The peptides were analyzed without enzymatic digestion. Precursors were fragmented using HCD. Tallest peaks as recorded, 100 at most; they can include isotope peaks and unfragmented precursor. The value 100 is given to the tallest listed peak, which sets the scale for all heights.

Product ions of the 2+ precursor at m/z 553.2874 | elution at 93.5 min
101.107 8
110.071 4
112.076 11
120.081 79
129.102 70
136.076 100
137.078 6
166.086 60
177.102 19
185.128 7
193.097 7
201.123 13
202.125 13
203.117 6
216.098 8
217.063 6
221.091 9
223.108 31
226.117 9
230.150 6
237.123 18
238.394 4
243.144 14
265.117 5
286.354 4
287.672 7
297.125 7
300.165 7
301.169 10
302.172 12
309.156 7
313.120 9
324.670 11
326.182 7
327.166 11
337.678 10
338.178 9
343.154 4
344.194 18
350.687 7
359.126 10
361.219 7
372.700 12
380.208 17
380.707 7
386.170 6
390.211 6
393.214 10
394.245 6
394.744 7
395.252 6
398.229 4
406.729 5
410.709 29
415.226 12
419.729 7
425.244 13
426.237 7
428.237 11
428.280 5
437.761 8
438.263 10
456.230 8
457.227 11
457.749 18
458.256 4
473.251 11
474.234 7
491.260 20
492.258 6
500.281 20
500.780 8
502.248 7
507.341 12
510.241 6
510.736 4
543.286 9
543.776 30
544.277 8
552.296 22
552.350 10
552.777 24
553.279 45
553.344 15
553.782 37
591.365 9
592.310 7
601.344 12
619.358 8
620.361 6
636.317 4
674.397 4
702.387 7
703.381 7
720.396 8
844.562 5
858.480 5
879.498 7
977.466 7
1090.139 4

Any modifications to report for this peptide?
No, nothing to report.

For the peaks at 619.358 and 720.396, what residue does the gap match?
The gap comes to 101.038. The residue that fits is threonine (T), residue mass 101.048.

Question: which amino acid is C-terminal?
Phenylalanine, F.

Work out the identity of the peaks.
136.076 is Imm-Y, 120.081 is Imm-F, 166.086 is y1, 223.108 is y2, 491.260 is internal TNKF, 344.194 is b3, 601.344 is b5-18, 327.166 is b3-17, 591.365 is a5, 720.396 is b6, 101.107 is a1, 619.358 is b5, 703.381 is b6-17, 326.182 is b3-18, 977.466 is y8, 702.387 is b6-18, 390.211 is internal NKF, 386.170 is y3, 230.150 is b2, 137.078 is Imm-Y isotope

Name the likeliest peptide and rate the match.
KTNKFTYGF (secure)

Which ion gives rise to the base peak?
For m/z 136.076, the assignment is Imm-Y: the immonium ion of tyrosine.